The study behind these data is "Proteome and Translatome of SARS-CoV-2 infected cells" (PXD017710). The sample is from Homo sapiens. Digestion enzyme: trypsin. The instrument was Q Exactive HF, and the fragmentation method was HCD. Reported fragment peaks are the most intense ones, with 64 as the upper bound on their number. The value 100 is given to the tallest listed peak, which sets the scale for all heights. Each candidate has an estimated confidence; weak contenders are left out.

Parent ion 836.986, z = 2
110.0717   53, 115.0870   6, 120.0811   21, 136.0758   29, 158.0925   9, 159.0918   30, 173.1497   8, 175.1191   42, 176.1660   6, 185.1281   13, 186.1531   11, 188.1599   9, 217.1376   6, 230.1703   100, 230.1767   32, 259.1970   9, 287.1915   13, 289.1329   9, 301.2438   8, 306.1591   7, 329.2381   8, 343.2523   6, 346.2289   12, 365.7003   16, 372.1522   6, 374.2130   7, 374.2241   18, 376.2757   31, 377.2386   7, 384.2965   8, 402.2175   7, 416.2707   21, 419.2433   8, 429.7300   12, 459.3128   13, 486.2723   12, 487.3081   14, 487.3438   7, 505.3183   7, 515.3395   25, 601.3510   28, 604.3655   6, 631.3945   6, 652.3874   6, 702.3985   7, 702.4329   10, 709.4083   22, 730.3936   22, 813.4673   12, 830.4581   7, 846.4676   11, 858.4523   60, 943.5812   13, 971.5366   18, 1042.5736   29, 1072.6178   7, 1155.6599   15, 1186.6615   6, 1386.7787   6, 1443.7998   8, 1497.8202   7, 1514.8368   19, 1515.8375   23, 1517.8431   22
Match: [+229.1629]-GSLNEQIALVLMR
Confidence: high
Modifications: a TMT 6/10/11-plex tag on the N-terminus; Monoisotopic mass: 1671.9545 Da; Matched intensity: 48%; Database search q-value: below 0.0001; From protein: Acyl-CoA-binding domain-containing protein 5 (ACBD5, Q5T8D3); Location: 443-455; Measured neutral mass: 1671.957 Da; Residues the ladder does not order: none
Interpreted peaks: 158.09 y1-NH3, 175.12 y1, 230.17 whole tag, 259.20 a1, 287.19 b1, 289.13 y2-NH3, 306.16 y2, 346.23 a2, 372.15 internal-NEQ, 374.22 b2, 402.22 y3-NH3, 419.24 y3, 459.31 a3, 487.31 b3, 601.35 b4, 631.39 y5, 702.40 a5, 702.43 y6, 730.39 b5, 830.46 a6, 858.45 b6, 943.58 y8, 971.54 b7, 1042.57 b8, 1072.62 y9, 1155.66 b9, 1186.66 y10, 1386.78 y12